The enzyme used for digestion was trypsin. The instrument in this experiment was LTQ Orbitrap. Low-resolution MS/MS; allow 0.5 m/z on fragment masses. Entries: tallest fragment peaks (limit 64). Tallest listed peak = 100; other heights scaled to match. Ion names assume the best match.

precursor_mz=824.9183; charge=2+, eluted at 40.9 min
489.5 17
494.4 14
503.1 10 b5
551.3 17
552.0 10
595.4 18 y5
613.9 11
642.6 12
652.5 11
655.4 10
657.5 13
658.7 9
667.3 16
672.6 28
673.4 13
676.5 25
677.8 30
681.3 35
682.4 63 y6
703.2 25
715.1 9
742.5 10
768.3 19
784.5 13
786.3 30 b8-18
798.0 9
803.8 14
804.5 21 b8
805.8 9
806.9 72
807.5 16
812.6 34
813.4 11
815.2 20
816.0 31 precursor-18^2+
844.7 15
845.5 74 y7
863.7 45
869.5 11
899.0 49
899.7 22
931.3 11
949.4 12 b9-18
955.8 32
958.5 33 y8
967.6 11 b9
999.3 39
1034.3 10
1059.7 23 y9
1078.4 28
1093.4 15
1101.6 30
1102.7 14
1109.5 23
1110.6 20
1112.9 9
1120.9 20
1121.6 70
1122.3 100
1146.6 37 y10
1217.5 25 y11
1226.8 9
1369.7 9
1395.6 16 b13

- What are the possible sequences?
  #1 MATQASTLYSNNITK(+6.02): very high, 99%